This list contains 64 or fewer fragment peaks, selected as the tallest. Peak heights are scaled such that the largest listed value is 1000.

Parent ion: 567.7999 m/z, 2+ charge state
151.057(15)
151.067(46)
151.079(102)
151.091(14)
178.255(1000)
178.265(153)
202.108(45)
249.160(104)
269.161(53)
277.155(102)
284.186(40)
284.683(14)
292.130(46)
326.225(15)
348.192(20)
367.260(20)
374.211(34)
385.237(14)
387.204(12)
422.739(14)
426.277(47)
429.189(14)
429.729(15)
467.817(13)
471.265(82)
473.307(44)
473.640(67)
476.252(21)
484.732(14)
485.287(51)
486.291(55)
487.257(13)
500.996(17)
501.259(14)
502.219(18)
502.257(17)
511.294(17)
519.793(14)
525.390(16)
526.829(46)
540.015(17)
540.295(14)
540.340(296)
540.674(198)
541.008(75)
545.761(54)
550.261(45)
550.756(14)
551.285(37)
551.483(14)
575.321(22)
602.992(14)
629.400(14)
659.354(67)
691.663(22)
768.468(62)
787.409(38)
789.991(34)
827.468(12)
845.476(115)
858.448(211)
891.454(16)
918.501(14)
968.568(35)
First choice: YLAQVYQHL - secure
Mods: none
Formula: C54H79N13O14
Monoisotopic mass: 1133.5869 Da
Precursor mass error: -1.5 ppm
Explained intensity: 17%
Bonds covered: 6 of 8
Protein match: KIF-binding protein (KIFBP, Q96EK5)
Species: Homo sapiens
Neutral mass: 1133.585 Da
Residues the ladder does not order: Y1-L2, Y6-Q7
Peak identities:
- a2+, 249.16
- y2+, 269.16
- b2+, 277.16
- b3+, 348.19
- y7++, 429.73
- b4+, 476.25
- b8++, 502.26
- b5+, 575.32
- y5+, 659.35
- y6+, 787.41
- y7+, 858.45

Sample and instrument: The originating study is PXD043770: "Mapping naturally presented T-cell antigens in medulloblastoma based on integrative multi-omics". In terms of species, the sample is from Homo sapiens. Experimental condition: material: brain tumor tissue; clinical group: medulloblastoma; extract: HLA class I immunoprecipitation (W6/32). Peptides analyzed as is, no protease digest. Instrument = Orbitrap Fusion Lumos; fragmentation = CID.